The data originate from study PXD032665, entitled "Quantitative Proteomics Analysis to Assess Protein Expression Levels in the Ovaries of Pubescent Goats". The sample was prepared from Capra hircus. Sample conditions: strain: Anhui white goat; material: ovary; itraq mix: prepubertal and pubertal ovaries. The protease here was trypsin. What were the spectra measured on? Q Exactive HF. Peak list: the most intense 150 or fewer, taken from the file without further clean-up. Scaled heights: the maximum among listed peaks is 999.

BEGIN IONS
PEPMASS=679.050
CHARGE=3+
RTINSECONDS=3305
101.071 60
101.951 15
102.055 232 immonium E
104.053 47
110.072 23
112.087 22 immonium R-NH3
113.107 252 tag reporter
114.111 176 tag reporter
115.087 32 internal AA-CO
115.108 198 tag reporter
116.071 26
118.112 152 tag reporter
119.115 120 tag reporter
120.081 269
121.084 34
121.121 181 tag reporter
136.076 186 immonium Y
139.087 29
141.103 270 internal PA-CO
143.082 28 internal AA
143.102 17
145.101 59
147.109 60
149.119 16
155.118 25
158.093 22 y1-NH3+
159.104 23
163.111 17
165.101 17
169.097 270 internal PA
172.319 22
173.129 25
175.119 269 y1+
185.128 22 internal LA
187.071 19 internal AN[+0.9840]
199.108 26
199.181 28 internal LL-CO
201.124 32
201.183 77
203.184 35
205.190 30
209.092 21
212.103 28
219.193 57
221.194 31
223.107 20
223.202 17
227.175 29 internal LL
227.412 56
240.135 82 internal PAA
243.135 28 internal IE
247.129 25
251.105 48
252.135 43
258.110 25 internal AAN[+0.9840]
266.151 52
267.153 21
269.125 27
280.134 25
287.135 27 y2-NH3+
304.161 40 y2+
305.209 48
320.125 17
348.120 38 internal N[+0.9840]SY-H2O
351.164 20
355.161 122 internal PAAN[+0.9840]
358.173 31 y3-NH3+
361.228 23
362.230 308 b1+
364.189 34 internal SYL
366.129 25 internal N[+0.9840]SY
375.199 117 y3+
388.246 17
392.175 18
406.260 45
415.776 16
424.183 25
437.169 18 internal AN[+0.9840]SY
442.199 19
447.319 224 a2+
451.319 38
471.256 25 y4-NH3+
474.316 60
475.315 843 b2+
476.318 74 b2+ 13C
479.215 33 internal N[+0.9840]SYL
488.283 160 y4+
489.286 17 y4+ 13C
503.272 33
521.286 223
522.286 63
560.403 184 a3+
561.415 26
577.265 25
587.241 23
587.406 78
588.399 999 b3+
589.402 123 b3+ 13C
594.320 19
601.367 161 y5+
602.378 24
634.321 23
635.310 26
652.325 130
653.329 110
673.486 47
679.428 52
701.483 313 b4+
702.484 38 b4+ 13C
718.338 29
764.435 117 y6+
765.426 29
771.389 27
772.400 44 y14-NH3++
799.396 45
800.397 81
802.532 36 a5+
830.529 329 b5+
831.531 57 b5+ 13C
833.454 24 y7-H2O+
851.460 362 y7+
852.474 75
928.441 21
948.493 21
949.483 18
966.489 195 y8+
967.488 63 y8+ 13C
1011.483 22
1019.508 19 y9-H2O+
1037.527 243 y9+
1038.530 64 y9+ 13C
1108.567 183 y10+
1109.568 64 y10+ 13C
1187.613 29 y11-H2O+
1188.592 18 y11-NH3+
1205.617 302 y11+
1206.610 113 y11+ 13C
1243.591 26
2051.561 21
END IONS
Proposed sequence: [+304.2054]-GLLIEPAAN[+0.9840]SYLLAER
Probability correct: 0.99
Mods: an iTRAQ 8-plex tag on the N-terminus and deamidation on N9
Molecular formula: C85[13C]7H151N22[15N]O28
Residues whose order the peaks leave open: none